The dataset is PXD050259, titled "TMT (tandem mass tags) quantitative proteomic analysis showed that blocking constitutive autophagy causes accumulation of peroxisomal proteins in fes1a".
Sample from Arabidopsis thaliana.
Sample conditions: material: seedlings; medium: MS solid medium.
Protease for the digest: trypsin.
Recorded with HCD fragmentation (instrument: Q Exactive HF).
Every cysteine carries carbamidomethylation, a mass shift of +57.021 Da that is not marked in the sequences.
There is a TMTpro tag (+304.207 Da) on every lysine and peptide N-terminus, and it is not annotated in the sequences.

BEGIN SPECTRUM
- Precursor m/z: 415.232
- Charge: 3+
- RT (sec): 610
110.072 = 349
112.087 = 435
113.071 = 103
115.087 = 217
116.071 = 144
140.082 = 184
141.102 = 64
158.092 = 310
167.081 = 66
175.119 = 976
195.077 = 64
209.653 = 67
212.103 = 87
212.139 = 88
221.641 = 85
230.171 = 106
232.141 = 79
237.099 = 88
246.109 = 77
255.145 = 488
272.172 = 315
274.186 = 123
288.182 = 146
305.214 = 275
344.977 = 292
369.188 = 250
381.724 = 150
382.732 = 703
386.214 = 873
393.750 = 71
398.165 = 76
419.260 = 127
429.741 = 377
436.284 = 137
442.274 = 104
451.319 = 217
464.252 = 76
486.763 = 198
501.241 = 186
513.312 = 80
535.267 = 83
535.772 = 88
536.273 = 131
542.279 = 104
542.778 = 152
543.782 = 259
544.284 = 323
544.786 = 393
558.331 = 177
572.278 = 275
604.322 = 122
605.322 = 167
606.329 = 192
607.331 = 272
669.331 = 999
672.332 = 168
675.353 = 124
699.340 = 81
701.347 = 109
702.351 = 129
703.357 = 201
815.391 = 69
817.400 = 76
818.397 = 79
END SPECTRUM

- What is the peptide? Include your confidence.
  {"NRPADNPR": "99%"}

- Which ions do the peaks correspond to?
  669.33  y6
175.12  y1
386.21  y3
255.15  y2-NH3
112.09  R-NH3 immonium
429.74  b5++
272.17  y2
158.09  y1-NH3
305.21  intact tag
572.28  y5
369.19  y3-NH3
486.76  b6++
501.24  y4
558.33  b2-NH3
288.18  b2++
419.26  b1
212.10  internal NP
398.17  internal PADN

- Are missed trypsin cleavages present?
  None were missed.

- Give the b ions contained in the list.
  b1, b2, b5 and b6.

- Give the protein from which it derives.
  Flowering time control protein FY (FY, Q6NLV4), residues 407 to 414; the same sequence is also encoded elsewhere (other genes: 1).

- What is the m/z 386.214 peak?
  The signal at m/z 386.214 corresponds to y3, namely the last 3 residues (NPR), charge 1+.